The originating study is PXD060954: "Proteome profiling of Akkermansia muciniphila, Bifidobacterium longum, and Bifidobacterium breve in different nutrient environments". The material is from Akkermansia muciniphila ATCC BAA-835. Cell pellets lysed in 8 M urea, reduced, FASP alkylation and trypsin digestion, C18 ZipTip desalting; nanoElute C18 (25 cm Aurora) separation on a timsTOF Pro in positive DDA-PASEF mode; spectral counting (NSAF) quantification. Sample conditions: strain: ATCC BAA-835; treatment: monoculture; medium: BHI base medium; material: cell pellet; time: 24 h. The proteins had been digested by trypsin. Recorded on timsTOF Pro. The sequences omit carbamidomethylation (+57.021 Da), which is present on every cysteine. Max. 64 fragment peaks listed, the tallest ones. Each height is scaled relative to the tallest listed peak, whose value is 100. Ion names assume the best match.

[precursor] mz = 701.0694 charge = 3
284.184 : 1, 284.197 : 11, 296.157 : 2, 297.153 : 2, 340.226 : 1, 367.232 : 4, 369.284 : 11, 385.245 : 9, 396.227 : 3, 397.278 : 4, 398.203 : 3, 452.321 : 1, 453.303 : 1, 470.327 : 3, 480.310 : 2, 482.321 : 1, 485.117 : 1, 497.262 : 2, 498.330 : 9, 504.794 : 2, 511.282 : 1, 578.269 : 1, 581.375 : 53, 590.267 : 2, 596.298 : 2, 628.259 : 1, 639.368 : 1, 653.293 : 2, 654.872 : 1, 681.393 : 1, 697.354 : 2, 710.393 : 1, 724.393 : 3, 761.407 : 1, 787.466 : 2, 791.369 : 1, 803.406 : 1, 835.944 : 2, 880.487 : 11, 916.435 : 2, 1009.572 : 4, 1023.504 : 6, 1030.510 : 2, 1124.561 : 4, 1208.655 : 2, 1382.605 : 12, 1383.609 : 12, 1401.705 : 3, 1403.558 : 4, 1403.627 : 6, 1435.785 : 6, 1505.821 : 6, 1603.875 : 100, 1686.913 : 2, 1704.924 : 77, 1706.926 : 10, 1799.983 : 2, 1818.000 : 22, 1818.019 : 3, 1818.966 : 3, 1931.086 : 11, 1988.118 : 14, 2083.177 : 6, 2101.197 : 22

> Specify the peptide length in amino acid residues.
The peptide has 20 residues.

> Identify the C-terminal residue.
Arginine, i.e. R.

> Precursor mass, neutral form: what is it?
Neutral mass: 2100.186 Da; formula: (m/z − 1.00728) × 3.

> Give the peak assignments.
ion	m/z
y15	1603.875
y16	1704.924
y5	581.375
precursor	2101.197
y19	1988.118
b3	284.197
y8	880.487
a4	369.284
y18	1931.086
b5	498.330
internal-GLIT	385.245
y13	1435.785
b4	397.278
y17	1818.019
internal-TPAQ	398.203
internal-PAQVAE	596.298
y17-H2O	1799.983
y11	1208.655
y16-H2O	1686.913
internal-PAQ	297.153
b5-H2O	480.310
y9++	504.794

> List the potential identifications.
LGLITPAQVAEKPSDPPIVR (confident)

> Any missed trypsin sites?
No, none.